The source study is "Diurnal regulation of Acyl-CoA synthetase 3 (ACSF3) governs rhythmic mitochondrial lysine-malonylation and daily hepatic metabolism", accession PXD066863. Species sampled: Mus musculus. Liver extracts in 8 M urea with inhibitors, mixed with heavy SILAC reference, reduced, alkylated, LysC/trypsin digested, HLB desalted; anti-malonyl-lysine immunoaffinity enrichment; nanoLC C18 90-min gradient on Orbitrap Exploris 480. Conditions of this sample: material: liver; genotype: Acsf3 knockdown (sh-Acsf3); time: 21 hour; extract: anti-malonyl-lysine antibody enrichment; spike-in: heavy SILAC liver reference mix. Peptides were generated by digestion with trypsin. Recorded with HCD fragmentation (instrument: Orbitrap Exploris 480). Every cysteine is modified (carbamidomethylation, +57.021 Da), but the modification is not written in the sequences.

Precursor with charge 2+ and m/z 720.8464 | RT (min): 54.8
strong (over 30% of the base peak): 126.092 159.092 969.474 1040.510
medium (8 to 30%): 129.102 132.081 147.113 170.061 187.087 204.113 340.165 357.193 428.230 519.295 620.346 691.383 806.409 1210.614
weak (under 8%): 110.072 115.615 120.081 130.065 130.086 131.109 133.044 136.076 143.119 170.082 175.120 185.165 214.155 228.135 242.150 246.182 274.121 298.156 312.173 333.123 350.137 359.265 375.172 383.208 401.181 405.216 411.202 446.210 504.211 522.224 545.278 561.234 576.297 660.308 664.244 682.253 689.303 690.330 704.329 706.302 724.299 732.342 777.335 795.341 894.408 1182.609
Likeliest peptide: WK[Malonyl]AYDATCLVK
Certainty: very strong, 99%
Mass error: +1.9 ppm; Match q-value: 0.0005; Protein: S-formylglutathione hydrolase (Esd, Q9R0P3); Position in protein: 199-209; Measured neutral mass: 1439.678 Da; Residues the ladder does not order: W1-K2
Fragment matches: 159.09 -> imm. W, 1040.51 -> y9, 969.47 -> y8, 806.41 -> y7, 691.38 -> y6, 519.30 -> y4, 147.11 -> y1, 620.35 -> y5, 129.10 -> y1-H2O, 246.18 -> y2, 136.08 -> imm. Y, 130.09 -> y1-NH3, 359.27 -> y3, 401.18 -> b2, 350.14 -> int(AYD), 375.17 -> int(TCL), 133.04 -> imm. C(cam), 446.21 -> int(ATCL), 274.12 -> int(CL), 333.12 -> int(ATC)